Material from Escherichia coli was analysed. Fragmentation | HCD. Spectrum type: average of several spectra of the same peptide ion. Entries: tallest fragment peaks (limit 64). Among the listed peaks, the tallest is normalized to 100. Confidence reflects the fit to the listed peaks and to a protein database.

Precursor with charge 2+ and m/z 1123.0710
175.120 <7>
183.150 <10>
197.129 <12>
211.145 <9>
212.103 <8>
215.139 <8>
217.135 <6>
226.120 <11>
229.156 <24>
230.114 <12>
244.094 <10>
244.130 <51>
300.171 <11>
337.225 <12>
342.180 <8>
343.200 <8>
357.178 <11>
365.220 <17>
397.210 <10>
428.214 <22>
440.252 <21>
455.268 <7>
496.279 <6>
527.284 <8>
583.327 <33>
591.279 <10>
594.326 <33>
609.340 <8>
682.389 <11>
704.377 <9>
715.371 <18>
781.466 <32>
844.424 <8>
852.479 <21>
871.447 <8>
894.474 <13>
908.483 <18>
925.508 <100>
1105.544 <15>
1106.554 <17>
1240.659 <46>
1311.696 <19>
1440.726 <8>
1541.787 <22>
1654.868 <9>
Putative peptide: NELAYITEAPSLVEPENVTR (very high, 99%)
Elemental formula: C98H157N25O35
Calculated monoisotopic mass: 2244.1274 Da
Intensity explained: 25%
From protein: Putative lipoprotein AcfD homolog (yghJ, P0CK95)
Position in protein: 522-541
Taxon: Escherichia coli
Residues whose order the peaks leave open: N1-E2, P10-V13, P15-T19
Fragment ions: y1 175.120, b2 244.094, b3 357.178, b4 428.214, b5 591.279, y6 715.371, y7 844.424, y11 1240.659, y12 1311.696, y13 1440.726, y14 1541.787, y15 1654.868